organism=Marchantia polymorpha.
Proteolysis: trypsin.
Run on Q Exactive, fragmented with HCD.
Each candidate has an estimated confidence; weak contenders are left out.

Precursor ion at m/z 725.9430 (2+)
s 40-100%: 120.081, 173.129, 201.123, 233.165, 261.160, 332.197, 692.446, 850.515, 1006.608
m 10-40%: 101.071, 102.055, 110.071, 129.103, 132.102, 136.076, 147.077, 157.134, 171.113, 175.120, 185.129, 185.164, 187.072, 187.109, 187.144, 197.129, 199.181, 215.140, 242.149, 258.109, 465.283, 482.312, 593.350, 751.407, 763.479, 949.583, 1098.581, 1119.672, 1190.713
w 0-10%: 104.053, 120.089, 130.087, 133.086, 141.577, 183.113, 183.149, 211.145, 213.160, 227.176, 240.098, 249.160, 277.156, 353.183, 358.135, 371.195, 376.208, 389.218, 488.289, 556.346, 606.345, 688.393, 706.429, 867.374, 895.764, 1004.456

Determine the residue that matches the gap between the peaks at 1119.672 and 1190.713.
The residue mass of alanine (A) is 71.037, which matches the gap of 71.041.

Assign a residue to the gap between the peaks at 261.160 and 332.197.
Subtraction gives 71.037, which matches the residue mass of alanine (A) (71.037).

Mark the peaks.
175.120  y1
482.312  y4
692.446  y6
763.479  y7
850.515  y8
949.583  y9
1006.608  y10
1119.672  y11
1190.713  y12
261.160  b2
332.197  b3
688.393  b7
465.283  y4-NH3
233.165  a2
157.134  internal LA-CO
171.113  internal LG
183.149  internal PL-CO
185.129  internal LA
187.109  internal VS
211.145  internal PL
242.149  internal ALG
120.081  Imm-F

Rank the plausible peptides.
FLALGVSAPLPPLR
Confidence: 99%

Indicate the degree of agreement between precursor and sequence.
Error in ppm: +0.5 (calculated m/z 725.9427).